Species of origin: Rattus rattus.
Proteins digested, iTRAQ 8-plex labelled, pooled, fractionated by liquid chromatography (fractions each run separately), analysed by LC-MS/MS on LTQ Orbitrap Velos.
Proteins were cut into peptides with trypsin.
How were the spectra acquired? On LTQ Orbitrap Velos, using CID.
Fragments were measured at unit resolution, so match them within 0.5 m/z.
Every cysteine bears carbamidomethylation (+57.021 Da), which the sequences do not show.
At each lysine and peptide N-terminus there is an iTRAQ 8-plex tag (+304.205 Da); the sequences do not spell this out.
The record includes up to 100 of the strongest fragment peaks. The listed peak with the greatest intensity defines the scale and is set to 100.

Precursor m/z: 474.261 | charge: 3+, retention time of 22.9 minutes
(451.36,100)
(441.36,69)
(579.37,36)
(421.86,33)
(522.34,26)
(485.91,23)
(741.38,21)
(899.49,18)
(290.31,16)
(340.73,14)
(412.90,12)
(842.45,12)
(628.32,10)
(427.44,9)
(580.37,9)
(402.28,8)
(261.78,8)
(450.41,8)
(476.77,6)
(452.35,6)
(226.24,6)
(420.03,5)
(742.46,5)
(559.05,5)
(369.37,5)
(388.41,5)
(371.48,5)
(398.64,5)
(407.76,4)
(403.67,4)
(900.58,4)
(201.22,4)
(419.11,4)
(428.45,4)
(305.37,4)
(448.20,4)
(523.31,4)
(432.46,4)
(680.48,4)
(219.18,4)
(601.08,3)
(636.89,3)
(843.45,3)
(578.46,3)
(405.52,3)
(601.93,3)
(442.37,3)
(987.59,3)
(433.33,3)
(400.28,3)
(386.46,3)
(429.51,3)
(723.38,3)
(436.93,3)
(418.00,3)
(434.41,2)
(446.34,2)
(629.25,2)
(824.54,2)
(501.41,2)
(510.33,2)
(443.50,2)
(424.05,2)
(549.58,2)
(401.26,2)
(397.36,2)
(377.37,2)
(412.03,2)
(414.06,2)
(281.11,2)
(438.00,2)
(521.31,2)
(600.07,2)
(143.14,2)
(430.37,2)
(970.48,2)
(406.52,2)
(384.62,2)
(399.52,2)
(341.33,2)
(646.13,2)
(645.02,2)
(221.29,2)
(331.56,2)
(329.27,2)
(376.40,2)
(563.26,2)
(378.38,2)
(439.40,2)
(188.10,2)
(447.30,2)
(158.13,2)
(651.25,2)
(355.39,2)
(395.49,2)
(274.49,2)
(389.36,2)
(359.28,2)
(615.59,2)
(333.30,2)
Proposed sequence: FCEASAK 99%
PTMs: only the fixed ones | Explained intensity: 44% | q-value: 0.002 | Measured neutral mass: 1419.761 Da | Stretches of unproven order: F1-E3, A4-S5
Ion assignments: y1 = 451.36; b5-H2O(2+) = 441.36; y2 = 522.34; b6(2+) = 485.91; b3 = 741.38; b5 = 899.49; y4(2+) = 340.73; b3 iso1 = 742.46; b5 iso1 = 900.58; y2 iso1 = 523.31; y4 = 680.48; b3-H2O = 723.38; b6 = 970.48